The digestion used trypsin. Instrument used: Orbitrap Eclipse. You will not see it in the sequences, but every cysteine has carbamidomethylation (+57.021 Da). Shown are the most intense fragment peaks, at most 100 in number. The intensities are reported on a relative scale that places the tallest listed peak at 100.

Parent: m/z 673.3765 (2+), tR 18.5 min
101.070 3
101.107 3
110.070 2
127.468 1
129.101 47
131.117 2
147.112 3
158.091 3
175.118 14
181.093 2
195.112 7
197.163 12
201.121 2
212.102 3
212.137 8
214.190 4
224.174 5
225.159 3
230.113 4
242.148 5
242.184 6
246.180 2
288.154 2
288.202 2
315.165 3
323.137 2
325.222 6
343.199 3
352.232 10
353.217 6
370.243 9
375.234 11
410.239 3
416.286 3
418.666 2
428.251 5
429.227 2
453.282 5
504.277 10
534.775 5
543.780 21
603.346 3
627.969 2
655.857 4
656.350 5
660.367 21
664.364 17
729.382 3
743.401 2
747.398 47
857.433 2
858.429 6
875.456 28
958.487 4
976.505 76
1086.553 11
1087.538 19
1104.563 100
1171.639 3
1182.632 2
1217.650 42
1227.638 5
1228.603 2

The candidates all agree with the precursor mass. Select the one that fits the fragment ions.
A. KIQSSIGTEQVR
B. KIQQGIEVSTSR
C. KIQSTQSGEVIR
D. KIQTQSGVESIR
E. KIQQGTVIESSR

D fits best. Counting the matched b and y ions gives 7 for A, 7 for B, 9 for C, 15 for D and 7 for E.

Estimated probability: 99%
Fragment assignments: 175.118 -> y1; 288.202 -> y2; 375.234 -> y3; 504.277 -> y4; 603.346 -> y5; 660.367 -> y6; 747.398 -> y7; 875.456 -> y8; 976.505 -> y9; 1104.563 -> y10; 1217.650 -> y11; 242.184 -> b2; 370.243 -> b3; 743.401 -> b7; 1171.639 -> b11; 158.091 -> y1-NH3; 729.382 -> y7-H2O; 858.429 -> y8-NH3; 429.227 -> y8-H2O++; 958.487 -> y9-H2O; 1086.553 -> y10-H2O; 1087.538 -> y10-NH3; 543.780 -> y10-H2O++; 224.174 -> b2-H2O; 225.159 -> b2-NH3; 352.232 -> b3-H2O; 353.217 -> b3-NH3; 453.282 -> b4-H2O; 101.107 -> a1; 214.190 -> a2; 664.364 -> parent-H2O++; 201.121 -> internal-SI; 212.102 -> internal-QT-H2O; 230.113 -> internal-QT; 242.148 -> internal-IQ; 343.199 -> internal-IQT; 101.070 -> Q immonium